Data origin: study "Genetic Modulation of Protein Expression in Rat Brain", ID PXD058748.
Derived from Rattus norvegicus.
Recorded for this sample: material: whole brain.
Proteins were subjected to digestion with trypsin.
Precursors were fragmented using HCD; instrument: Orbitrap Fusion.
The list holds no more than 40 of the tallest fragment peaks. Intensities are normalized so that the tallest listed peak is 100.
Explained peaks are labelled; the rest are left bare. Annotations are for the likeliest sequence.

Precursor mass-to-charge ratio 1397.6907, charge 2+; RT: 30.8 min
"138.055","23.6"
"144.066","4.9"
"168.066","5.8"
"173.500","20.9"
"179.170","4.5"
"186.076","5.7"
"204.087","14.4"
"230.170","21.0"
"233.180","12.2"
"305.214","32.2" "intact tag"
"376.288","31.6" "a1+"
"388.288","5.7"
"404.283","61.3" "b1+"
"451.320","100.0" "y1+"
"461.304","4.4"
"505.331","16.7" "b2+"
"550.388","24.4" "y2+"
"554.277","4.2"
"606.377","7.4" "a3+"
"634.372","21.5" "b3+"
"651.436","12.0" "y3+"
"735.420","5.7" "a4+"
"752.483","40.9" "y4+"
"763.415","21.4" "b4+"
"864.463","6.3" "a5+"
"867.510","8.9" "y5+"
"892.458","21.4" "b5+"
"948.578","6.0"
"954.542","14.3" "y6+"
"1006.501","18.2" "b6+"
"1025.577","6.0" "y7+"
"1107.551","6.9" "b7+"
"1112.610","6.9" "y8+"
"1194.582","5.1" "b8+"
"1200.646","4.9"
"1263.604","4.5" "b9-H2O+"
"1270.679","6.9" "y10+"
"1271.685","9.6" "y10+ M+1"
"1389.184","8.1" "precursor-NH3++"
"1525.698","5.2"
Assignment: [TMTpro]-VTEEENTSSGADASSASDTTVK[TMTpro]
Certainty: firm, 99%
Other contenders: nothing close
Calculated monoisotopic mass: 2793.3649 Da | Intensity explained: 78% | Source protein: E3 SUMO-protein ligase RanBP2 (Ranbp2, A0A8I5YC36) | Protein positions: 2066-2087 | Taxon: Rattus norvegicus